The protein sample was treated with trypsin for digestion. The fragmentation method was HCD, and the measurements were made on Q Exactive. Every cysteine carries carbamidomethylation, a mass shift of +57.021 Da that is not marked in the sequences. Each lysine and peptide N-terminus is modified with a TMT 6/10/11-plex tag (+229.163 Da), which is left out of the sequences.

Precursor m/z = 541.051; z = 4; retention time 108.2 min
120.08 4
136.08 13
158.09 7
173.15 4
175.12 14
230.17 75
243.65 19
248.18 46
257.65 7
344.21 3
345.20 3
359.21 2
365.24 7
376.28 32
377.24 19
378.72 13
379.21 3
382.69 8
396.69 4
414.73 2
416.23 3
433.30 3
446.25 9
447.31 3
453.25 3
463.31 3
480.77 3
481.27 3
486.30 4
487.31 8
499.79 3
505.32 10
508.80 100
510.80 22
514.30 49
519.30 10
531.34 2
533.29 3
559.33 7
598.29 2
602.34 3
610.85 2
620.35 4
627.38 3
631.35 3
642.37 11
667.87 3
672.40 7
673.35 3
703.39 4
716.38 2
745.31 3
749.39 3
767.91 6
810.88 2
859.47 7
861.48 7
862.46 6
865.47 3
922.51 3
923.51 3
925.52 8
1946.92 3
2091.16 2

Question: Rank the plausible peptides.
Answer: FHLEANNKEDEK - 99%

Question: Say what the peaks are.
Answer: imm F (120.08) | whole tag (230.17) | b(2)(2+) (257.65) | y(1) (376.28) | b(1) (377.24) | b(4)(2+) (378.72) | a(2) (486.30) | y(2)-H2O (487.31) | y(2) (505.32) | b(2) (514.30) | y(3)-H2O (602.34) | y(6)(2+) (610.85) | y(3) (620.35) | b(3) (627.38) | y(7)(2+) (667.87) | y(8)(2+) (703.39) | int NKED (716.38) | y(4) (749.39) | y(9)(2+) (767.91)

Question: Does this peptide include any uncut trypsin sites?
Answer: n = 1; after K8.